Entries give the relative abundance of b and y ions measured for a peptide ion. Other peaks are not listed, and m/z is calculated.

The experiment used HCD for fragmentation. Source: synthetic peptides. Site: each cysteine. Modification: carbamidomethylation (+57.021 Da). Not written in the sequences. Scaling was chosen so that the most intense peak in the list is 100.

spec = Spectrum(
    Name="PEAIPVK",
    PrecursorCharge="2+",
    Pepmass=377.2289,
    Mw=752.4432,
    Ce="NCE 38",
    x=[147.1128, 227.1026, 246.1812, 298.1397, 343.2340, 411.2238, 456.3181, 508.2766, 527.3552, 656.3978],
    intensity=[51, 40, 17, 100, 88, 38, 3, 6, 2, 4],
    ion=["y1", "b2", "y2", "b3", "y3", "b4", "y4", "b5", "y5", "y6"]
)

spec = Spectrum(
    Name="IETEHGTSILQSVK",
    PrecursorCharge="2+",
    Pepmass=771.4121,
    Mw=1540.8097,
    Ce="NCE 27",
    x=[147.1128, 243.1339, 246.1812, 333.2133, 344.1816, 428.1958, 461.2718, 473.2242, 535.3036, 574.3559, 599.8250, 605.3091, 610.2831, 648.8251, 650.3488, 667.3046, 714.8701, 774.4720, 875.5197, 932.5411, 968.4683, 1069.6000, 1081.5524, 1198.6426, 1209.6110, 1395.7114],
    intensity=[31, 41, 20, 36, 14, 12, 16, 10, 74, 19, 24, 11, 36, 12, 100, 13, 39, 17, 24, 95, 19, 57, 24, 10, 26, 15],
    ion=["y1", "b2", "y2", "y3", "b3", "b8 2+", "y4", "b4", "y10 2+", "y5", "y11 2+", "b11 2+", "b5", "b12 2+", "y12 2+", "b6", "y13 2+", "y7", "y8", "y9", "b9", "y10", "b10", "y11", "b11", "b13"]
)

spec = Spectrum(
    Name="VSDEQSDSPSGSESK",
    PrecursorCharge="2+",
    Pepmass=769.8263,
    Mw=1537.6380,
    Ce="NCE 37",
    x=[147.1128, 187.1077, 234.1448, 302.1347, 346.1665, 363.1874, 431.1772, 450.2195, 507.2409, 559.2358, 594.2729, 691.3257, 778.3577, 893.3847, 945.3796, 980.4167, 1108.4753, 1237.5178, 1352.5448, 1439.5769],
    intensity=[7, 13, 25, 18, 4, 8, 12, 13, 27, 3, 18, 100, 64, 30, 1, 67, 13, 5, 7, 6],
    ion=["y1", "b2", "y2", "b3", "y7 2+", "y3", "b4", "y4", "y5", "b5", "y6", "y7", "y8", "y9", "b9", "y10", "y11", "y12", "y13", "y14"]
)

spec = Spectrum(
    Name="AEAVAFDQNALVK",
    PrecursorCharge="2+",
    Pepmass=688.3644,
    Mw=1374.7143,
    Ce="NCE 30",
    x=[147.1128, 201.0870, 246.1812, 272.1241, 359.2653, 371.1925, 430.3024, 442.2296, 467.7533, 544.3453, 672.4039, 787.4308, 934.4993, 1005.5364, 1104.6047, 1175.6418],
    intensity=[26, 72, 10, 100, 7, 20, 3, 6, 4, 7, 10, 27, 48, 66, 12, 10],
    ion=["y1", "b2", "y2", "b3", "y3", "b4", "y4", "b5", "y8 2+", "y5", "y6", "y7", "y8", "y9", "y10", "y11"]
)

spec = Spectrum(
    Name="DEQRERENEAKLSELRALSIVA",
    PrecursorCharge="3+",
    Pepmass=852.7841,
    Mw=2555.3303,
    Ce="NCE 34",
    x=[189.1234, 245.0768, 265.1219, 373.1354, 407.6937, 472.2150, 529.2365, 593.7578, 629.2764, 658.2791, 693.3239, 729.4617, 749.8658, 793.3819, 842.5458, 857.9032, 914.4452, 950.0366, 1014.5579, 1058.6205, 1171.7045],
    intensity=[98, 45, 4, 9, 34, 35, 44, 100, 27, 29, 86, 6, 24, 14, 78, 67, 15, 26, 14, 54, 38],
    ion=["y2", "b2", "b4 2+", "b3", "b6 2+", "b7 2+", "b4", "b9 2+", "b10 2+", "b5", "b11 2+", "y7", "b12 2+", "b13 2+", "y8", "b14 2+", "b15 2+", "y17 2+", "y18 2+", "y10", "y11"]
)

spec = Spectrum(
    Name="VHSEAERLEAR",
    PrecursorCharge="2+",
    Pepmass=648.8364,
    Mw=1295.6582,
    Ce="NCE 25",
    x=[175.1190, 237.1346, 246.1561, 324.1666, 422.7354, 453.2092, 488.2827, 530.7727, 599.3022, 644.3839, 653.2889, 809.3900, 844.4636, 1051.5167, 1060.5382, 1122.5538],
    intensity=[13, 15, 100, 2, 5, 4, 4, 6, 8, 15, 12, 2, 3, 88, 6, 10],
    ion=["y1", "b2", "y2", "b3", "y7 2+", "b4", "y4", "y9 2+", "y10 2+", "y5", "b6", "b7", "y7", "b9", "y9", "b10"]
)

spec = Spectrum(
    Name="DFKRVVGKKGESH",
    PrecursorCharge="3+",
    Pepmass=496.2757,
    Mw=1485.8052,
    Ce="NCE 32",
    x=[156.0768, 243.1088, 263.1026, 371.6957, 373.2214, 429.1729, 465.7796, 612.8622, 622.8591, 666.3751],
    intensity=[100, 6, 2, 2, 2, 6, 4, 5, 4, 7],
    ion=["y1", "y2", "b2", "y7 2+", "b6 2+", "y4", "b8 2+", "y11 2+", "b11 2+", "b12 2+"]
)

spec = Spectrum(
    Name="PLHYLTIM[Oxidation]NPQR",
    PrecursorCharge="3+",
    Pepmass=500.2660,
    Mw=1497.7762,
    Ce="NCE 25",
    x=[175.1190, 200.6188, 256.1368, 257.6403, 303.1775, 312.6788, 331.1580, 348.2030, 363.2027, 387.7000, 400.2303, 419.7447, 438.2238, 493.2624, 511.2664, 514.2732, 550.2839, 624.3504, 644.8270, 661.3086, 725.3981, 774.3927, 838.4822, 875.4404, 985.5176, 1099.5604],
    intensity=[11, 20, 1, 4, 5, 10, 22, 10, 20, 14, 84, 15, 5, 29, 14, 100, 8, 22, 5, 91, 64, 14, 20, 14, 11, 5],
    ion=["y1", "y3 2+", "b4 2+", "y4 2+", "y2", "b5 2+", "y5 2+", "b3", "b6 2+", "y6 2+", "y3", "b7 2+", "y7 2+", "b8 2+", "b4", "y4", "b9 2+", "b5", "y10 2+", "y5", "b6", "y6", "b7", "y7", "b8", "b9"]
)